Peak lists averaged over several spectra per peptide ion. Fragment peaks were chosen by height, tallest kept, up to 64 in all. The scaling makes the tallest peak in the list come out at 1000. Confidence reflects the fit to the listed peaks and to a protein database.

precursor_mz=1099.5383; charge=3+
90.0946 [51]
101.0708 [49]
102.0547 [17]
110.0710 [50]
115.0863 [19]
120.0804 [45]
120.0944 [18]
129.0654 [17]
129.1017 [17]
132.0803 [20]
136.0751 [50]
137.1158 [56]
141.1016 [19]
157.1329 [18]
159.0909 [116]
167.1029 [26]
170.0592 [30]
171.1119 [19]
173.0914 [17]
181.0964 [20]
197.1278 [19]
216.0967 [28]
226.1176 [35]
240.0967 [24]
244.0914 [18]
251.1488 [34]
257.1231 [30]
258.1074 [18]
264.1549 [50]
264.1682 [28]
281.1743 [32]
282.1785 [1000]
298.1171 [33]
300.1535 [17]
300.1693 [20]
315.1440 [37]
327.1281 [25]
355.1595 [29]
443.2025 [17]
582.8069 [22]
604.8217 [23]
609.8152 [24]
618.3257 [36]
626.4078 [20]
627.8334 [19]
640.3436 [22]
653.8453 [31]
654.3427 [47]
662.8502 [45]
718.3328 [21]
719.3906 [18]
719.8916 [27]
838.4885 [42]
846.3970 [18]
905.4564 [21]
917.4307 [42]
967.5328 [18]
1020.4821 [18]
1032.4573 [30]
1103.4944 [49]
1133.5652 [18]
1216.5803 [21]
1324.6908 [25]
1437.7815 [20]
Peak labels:
imm(Q) 101.07
imm(E) 102.05
imm(F) 120.08
imm(W) 159.09
First choice: IVMPPK[Carbamidomethyl]PDENT[Carbamidomethyl]AALWQQLADAQSSFDPR[Carbamidomethyl]
P(correct): 0.20
Close rivals: IVM[Carbamidomethyl]PPKPDENT[Carbamidomethyl]AALWQQLADAQSSFDPR[Carbamidomethyl] (confidence 0.15); PVVMVGAMRPSTSMSADGPFNLYNAVVTAADK (confidence 0.15); IVMPPKPDENT[Carbamidomethyl]AALWQQLADAQSSFD[Carbamidomethyl]PR[Carbamidomethyl] (confidence 0.05)

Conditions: Sample: Escherichia coli. Fragmentation was carried out by HCD.